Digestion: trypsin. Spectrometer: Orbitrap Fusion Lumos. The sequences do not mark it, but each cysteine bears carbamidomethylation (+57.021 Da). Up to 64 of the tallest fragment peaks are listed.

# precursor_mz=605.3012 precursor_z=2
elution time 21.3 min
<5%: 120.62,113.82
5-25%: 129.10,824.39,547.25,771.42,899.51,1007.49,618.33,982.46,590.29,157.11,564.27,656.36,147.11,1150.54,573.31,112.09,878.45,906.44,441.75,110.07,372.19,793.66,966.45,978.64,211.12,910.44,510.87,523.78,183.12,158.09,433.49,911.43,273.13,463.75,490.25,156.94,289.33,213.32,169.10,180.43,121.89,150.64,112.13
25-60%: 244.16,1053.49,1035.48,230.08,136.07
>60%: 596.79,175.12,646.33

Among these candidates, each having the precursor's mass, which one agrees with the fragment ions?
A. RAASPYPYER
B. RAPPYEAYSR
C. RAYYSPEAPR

Best fit: A

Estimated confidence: 99%
Marked peaks:
596.79: prec-NH3++
175.12: y(1)
646.33: b(6)
1053.49: y(9)
1035.48: b(9)
136.07: Y immonium
824.39: y(6)
547.25: y(4)-NH3
1007.49: a(9)
618.33: a(6)
982.46: y(8)
157.11: y(1)-H2O
564.27: y(4)
112.09: R-NH3 immonium
878.45: a(8)
906.44: b(8)
372.19: b(7)++
211.12: b(2)-NH3
158.09: y(1)-NH3
911.43: y(7)